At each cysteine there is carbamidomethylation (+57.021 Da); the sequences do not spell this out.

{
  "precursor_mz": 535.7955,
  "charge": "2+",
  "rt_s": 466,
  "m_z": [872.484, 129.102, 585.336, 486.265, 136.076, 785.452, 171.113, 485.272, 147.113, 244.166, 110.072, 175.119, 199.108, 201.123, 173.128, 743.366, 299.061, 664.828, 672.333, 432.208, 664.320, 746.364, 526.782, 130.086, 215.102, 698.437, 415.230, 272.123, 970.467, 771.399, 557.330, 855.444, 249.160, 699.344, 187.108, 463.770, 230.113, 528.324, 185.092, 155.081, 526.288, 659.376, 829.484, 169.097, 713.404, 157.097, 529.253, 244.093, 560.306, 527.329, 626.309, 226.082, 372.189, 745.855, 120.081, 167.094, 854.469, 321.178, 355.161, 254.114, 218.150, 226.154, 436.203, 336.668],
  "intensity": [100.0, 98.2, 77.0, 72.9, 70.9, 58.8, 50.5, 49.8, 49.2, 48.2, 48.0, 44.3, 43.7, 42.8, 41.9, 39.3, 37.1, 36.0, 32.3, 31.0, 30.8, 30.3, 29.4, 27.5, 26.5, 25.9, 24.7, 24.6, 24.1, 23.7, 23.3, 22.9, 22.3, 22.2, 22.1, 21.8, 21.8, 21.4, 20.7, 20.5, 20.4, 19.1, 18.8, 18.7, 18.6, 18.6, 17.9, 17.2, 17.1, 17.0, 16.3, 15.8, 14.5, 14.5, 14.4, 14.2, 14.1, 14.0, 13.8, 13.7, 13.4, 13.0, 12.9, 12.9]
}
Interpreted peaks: y9 (872.484), y1-H2O (129.102), y8 (785.452), a2 (171.113), y10^2 (485.272), y1 (147.113), y2 (244.166), b2 (199.108), y1-NH3 (130.086), y4 (415.230), PSS internal (272.123), y9-H2O (854.469), b4-H2O (355.161), PSS-H2O internal (254.114), y2-H2O (226.154)
Assignment: TPSSLVAGNPK, confident
Molecular formula: C46H79N13O16 | Theoretical neutral mass: 1069.5768 Da | Error: -0.3 ppm | Matched intensity: 32% | Bonds covered: 6 of 10 | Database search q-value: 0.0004 | Specificity: one end was not made by the enzyme | Residues whose order the peaks leave open: S4-A7, G8-N9

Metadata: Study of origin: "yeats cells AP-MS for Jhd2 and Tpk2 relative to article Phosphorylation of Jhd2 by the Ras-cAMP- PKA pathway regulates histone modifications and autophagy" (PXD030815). The biological material was derived from Saccharomyces cerevisiae. The study asks how glucose availability, via the Ras-cAMP-PKA pathway, regulates histone H3K4 trimethylation through phosphorylation of the demethylase Jhd2 by the PKA subunit Tpk2. Affinity purification-mass spectrometry of tagged Jhd2 and Tpk2 from yeast was used to find interacting proteins and to map Jhd2 phosphorylation sites (S321, S340). Enzyme: trypsin. The mass spectrometer used was Q Exactive HF, with HCD as the fragmentation method.